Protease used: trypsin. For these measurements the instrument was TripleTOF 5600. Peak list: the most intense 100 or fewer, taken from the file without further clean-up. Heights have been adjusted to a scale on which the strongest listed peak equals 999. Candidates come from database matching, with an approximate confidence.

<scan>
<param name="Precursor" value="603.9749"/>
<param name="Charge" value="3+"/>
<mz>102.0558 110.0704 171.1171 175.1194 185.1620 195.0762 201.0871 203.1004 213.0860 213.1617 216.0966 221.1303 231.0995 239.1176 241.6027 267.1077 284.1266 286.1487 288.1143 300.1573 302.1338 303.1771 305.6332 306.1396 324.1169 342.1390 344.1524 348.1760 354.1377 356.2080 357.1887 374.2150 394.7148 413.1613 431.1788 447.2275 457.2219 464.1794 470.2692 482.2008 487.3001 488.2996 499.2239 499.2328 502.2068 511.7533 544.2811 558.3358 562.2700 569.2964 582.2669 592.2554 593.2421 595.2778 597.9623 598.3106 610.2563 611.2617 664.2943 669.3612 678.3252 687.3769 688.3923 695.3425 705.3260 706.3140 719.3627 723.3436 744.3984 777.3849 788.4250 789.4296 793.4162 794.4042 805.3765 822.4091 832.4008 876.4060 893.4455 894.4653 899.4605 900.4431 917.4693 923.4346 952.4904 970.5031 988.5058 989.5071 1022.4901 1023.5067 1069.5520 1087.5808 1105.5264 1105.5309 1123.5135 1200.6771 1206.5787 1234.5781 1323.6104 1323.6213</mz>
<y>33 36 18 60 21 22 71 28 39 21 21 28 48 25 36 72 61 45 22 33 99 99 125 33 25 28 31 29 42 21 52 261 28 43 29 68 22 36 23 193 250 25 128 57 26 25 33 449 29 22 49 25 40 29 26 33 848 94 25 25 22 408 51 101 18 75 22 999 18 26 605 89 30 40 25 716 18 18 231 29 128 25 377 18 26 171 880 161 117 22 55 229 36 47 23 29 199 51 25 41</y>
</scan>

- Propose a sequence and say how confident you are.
  * HESQQLVAETEALAQR: 0.99

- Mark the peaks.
  102.0558 = Imm-E; 110.0704 = Imm-H; 175.1194 = y(1); 201.0871 = int. AE; 213.0860 = int. ET-H2O; 213.1617 = int. LV; 216.0966 = int. SQ; 231.0995 = int. ET; 239.1176 = a(2); 241.6027 = b(4)++; 267.1077 = b(2); 284.1266 = int. AET-H2O; 286.1487 = y(2)-NH3; 300.1573 = int. VAE; 302.1338 = int. AET; 303.1771 = y(2); 305.6332 = b(5)++; 354.1377 = b(3); 357.1887 = y(3)-NH3; 374.2150 = y(3); 394.7148 = y(7)++; 431.1788 = int. AETE; 447.2275 = b(8)++; 470.2692 = y(4)-NH3; 482.2008 = b(4); 487.3001 = y(4); 488.2996 = y(4) isotope; 511.7533 = b(9)++; 544.2811 = y(10)++; 558.3358 = y(5); 562.2700 = b(10)++; 582.2669 = a(5); 592.2554 = b(5)-H2O; 597.9623 = p-H2O+++; 610.2563 = b(5); 611.2617 = b(5) isotope; 669.3612 = y(6)-H2O; 687.3769 = y(6); 695.3425 = a(6); 705.3260 = b(6)-H2O; 706.3140 = b(6)-NH3; 723.3436 = b(6); 788.4250 = y(7); 789.4296 = y(7) isotope; 805.3765 = b(7)-NH3; 822.4091 = b(7); 876.4060 = b(8)-NH3; 893.4455 = b(8); 899.4605 = y(8)-H2O; 900.4431 = y(8)-NH3; 917.4693 = y(8); 970.5031 = y(9)-H2O; 988.5058 = y(9); 989.5071 = y(9) isotope; 1022.4901 = b(9); 1069.5520 = y(10)-H2O; 1087.5808 = y(10); 1105.5264 = b(10)-H2O; 1200.6771 = y(11); 1234.5781 = b(11)-H2O; 1323.6213 = b(12)

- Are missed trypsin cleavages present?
  There are none.

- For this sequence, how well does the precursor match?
  Calculation gives m/z 603.9745, hence an error of +0.7 ppm.